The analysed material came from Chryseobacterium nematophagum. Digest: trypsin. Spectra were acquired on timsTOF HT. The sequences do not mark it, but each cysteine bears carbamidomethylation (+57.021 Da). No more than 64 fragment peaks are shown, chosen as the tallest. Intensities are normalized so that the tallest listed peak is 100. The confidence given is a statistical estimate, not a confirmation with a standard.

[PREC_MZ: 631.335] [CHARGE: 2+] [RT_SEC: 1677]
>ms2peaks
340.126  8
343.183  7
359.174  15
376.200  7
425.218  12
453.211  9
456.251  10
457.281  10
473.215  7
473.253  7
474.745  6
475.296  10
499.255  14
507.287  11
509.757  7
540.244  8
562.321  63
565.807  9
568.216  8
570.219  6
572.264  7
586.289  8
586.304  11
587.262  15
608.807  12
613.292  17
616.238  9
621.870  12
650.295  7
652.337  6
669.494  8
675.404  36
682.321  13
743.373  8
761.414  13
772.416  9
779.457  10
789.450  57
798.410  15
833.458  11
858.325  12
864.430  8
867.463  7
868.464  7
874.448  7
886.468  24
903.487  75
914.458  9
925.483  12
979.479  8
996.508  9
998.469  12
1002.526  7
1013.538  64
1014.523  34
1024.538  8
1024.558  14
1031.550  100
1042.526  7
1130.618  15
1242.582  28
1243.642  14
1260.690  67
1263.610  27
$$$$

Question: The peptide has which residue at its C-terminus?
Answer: Residue: lysine (K).

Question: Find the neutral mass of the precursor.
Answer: The neutral mass is 1260.655 Da, from (m/z − 1.00728) × 2.

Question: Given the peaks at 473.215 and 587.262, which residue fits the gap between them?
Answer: Gap: 114.047 | Match: asparagine (N) | Residue mass: 114.043

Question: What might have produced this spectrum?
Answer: MVQNNLSQLSK [0.99]

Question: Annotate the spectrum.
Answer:
  359.174 b3
  457.281 y4-H2O
  473.215 b4
  475.296 y4
  562.321 y5
  565.807 y10^2+
  587.262 b5
  675.404 y6
  772.416 y7-NH3
  789.450 y7
  886.468 y8-NH3
  903.487 y8
  1013.538 y9-H2O
  1014.523 y9-NH3
  1031.550 y9
  1130.618 y10

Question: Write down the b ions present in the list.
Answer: b3, b4 and b5.

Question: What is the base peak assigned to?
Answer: m/z 1031.550 is labelled y9, which refers to the last 9 residues (QNNLSQLSK), charge 1+.

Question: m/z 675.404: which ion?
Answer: m/z 675.404 is assigned as y6, that is, the last 6 residues (LSQLSK), charge 1+.